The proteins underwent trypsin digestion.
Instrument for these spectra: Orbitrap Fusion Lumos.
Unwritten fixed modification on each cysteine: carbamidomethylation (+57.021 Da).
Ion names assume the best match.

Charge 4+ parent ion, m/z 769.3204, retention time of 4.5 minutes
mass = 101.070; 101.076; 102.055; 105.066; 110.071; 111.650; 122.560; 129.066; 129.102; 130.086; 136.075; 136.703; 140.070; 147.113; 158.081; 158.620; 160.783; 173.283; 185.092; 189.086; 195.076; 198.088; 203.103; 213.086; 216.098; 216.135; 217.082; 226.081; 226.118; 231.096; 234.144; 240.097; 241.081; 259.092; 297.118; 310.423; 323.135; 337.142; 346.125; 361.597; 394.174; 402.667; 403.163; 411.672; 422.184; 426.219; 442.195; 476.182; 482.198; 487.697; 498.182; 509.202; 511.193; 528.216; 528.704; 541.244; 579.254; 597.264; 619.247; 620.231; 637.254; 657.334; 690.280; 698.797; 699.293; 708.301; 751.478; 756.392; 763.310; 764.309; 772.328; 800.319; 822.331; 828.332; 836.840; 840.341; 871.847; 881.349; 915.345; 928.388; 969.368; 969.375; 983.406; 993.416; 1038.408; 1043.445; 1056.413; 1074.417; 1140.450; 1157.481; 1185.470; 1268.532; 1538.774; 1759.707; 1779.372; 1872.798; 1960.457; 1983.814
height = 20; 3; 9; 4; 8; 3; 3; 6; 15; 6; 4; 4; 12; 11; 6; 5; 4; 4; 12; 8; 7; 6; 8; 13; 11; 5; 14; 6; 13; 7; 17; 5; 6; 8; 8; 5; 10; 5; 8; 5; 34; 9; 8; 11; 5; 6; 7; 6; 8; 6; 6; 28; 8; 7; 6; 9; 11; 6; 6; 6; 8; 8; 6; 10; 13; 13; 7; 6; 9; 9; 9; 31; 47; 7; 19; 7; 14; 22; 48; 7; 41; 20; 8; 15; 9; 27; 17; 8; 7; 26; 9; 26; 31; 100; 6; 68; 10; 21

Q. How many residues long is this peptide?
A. The peptide is 25 residues long.

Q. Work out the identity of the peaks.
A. 1759.707 [y14], 1872.798 [y15], 915.345 [y7], 822.331 [b7-H2O], 394.174 [y3], 800.319 [y6], 509.202 [y4], 1043.445 [y8], 1268.532 [y10-NH3], 1157.481 [y9], 1983.814 [y16-NH3], 969.375 [b8-H2O], 101.070 [imm(Q)], 836.840 [y13++], 1056.413 [b9-H2O], 234.144 [y2], 129.102 [y1-H2O], 871.847 [y14-NH3++], 217.082 [internal-SE], 708.301 [b6-H2O], 699.293 [y11-NH3++], 213.086 [b2-H2O], 579.254 [y9++], 147.113 [y1], 411.672 [b7-H2O++], 216.098 [internal-SQ], 698.797 [y11-H2O++], 763.310 [y12-H2O++], 772.328 [y12++], 1185.470 [b10-NH3], 102.055 [a1], 637.254 [y5], 110.071 [imm(H)], 482.198 [internal-THEN], 203.103 [a2], 259.092 [internal-EE], 346.125 [internal-SEE], 1074.417 [b9], 189.086 [internal-SE-CO], 928.388 [y15-NH3++], 231.096 [b2], 1140.450 [y9-NH3], 828.332 [y13-NH3++], 840.341 [b7], 442.195 [b4-H2O], 620.231 [y5-NH3], 198.088 [internal-SQ-H2O], 597.264 [b5], 619.247 [y5-H2O], 130.086 [y1-NH3], 241.081 [internal-EE-H2O], 528.704 [b9-H2O++], 216.135 [y2-H2O], 136.075 [imm(Y)]

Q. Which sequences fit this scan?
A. ETQTHENM[Oxidation]SQLSEEEQNKDYQDCSK - almost certain

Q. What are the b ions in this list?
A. b2, b5, b7 and b9.

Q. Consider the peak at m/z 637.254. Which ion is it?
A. The peak at m/z 637.254 is the ion y5, which here means the last 5 residues (QDCSK), charge 1+.

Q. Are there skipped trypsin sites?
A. Cleavage was missed after K18, for a total of 1.